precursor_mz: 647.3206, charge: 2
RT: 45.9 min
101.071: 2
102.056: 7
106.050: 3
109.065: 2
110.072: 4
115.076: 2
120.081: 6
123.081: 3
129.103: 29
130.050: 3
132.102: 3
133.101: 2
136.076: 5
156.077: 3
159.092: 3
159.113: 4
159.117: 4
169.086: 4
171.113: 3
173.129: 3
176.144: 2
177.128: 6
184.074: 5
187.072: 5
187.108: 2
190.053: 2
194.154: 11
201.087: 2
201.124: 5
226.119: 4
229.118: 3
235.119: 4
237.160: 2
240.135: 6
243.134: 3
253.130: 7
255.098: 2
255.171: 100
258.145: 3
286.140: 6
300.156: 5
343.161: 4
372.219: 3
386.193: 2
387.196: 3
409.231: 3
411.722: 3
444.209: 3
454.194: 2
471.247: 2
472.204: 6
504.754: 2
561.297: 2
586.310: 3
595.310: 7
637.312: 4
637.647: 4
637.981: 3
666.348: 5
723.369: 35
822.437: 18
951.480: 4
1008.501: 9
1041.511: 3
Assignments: [(102.06, "imm(E)"), (110.07, "imm(H)"), (156.08, "y_1+"), (159.09, "imm(W)"), (235.12, "y_2-H2O+"), (253.13, "y_2+"), (258.15, "a_3+"), (286.14, "b_3+"), (300.16, "int. LGE"), (343.16, "b_4+"), (409.23, "y_3+"), (411.72, "y_7++"), (444.21, "a_5+"), (454.19, "b_5-H2O+"), (471.25, "int. GAWR"), (472.20, "b_5+"), (504.75, "y_9++"), (561.30, "y_10++"), (595.31, "y_4+"), (666.35, "y_5+"), (723.37, "y_6+"), (822.44, "y_7+"), (951.48, "y_8+"), (1008.50, "y_9+"), (1041.51, "b_10+")]
Sequence: GDLGEVGAWRPH 99%
Modifications: none | Chemical formula: C57H84N18O17 | Theoretical neutral mass: 1292.6262 Da | Precursor mass error: +0.4 ppm | Share of listed intensity explained: 37% | Bonds covered: 10 of 11 | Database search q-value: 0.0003 | Protein match: Pro-thyrotropin-releasing hormone (Trh, Q62361) | Observed mass: 1292.627 Da | Order taken from the database: G1-D2

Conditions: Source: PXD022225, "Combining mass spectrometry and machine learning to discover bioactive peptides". The sample analysed here came from Mus musculus. Sample conditions: material: brain; strain: C57BL/KS; genotype: Lepr db/+; health: lean control; time: age 15 weeks. There was no protease digestion in this experiment. Precursors were fragmented using HCD.